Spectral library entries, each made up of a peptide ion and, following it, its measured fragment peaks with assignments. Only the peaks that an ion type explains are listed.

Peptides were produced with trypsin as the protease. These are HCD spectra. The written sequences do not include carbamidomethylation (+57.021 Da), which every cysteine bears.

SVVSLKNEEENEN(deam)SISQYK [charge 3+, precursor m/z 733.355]
101.071 [5] immonium Q
102.056 [13] immonium E
129.103 [50] y1-H2O
130.087 [14] y1-NH3
136.076 [29] immonium Y
147.113 [23] y1
159.113 [100] a2
187.108 [53] b2
201.123 [6] int(SL)
226.082 [4] int(NE-H2O)
242.187 [4] int(LK)
244.092 [4] int(NE)
286.176 [5] b3
310.177 [17] y2
329.182 [4] int(ISQ)
373.210 [4] b4
438.236 [5] y3
525.267 [30] y4
638.350 [12] y5
725.382 [22] y6
840.412 [36] y7
969.454 [7] y8
1083.496 [5] y9
Assignment confidence: 0.99

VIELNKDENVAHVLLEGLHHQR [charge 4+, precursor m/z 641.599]
110.072 [64] immonium H
175.119 [62] y1
185.165 [100] a2
213.160 [57] b2
289.152 [21] y4^2+
303.178 [16] y2
342.202 [19] b3
374.204 [18] y6^2+
440.238 [31] y3
577.295 [23] y4
669.874 [22] y11^2+
747.400 [26] y6
876.445 [29] y7
933.982 [18] y16^2+
989.529 [23] y8
1102.609 [39] y9
Assignment confidence: 0.99